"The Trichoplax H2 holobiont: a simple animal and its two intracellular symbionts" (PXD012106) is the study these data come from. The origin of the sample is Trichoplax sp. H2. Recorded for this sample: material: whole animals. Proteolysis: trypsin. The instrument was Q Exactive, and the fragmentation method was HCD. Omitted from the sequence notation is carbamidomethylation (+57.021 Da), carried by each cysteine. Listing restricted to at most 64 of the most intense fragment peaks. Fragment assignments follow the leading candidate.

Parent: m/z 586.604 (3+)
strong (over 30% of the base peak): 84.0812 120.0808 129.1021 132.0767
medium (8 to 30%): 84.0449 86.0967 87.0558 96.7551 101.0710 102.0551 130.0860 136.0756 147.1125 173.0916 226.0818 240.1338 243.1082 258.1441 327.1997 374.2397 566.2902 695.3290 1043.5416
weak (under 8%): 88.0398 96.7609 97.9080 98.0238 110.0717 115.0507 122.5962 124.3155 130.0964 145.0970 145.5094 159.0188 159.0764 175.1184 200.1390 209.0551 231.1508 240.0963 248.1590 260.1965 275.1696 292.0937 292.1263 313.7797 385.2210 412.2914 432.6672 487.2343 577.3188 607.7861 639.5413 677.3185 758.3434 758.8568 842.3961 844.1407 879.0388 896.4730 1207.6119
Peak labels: y1 +K 147.11, y2 +Q 275.17, y4 +YQ 566.29, y5 +E 695.33, y6 +F 842.40, y9^2+ +KDE 607.79, y12^2+ +TAE 758.34, b2 +NQ 243.11, y1-H2O 129.10, y1-NH3 130.09, y2-NH3 258.14, y5-H2O 677.32, b2-NH3 226.08, a1 87.06, imm E-H2O 84.04, imm K-NH3 84.08, imm D 88.04, imm Q 101.07, imm E 102.06, imm F 120.08, imm Y 136.08
Potential peptides: {"NQTAEKDEFEYQQK": "99%"}
Molecular formula: C75H112N20O29; Intensity explained: 60%; Backbone bonds with an ion: 7 of 13; Protein: Heat shock cognate protein 70 (TRIADDRAFT_38294, B3S8M5); Protein positions: 584-597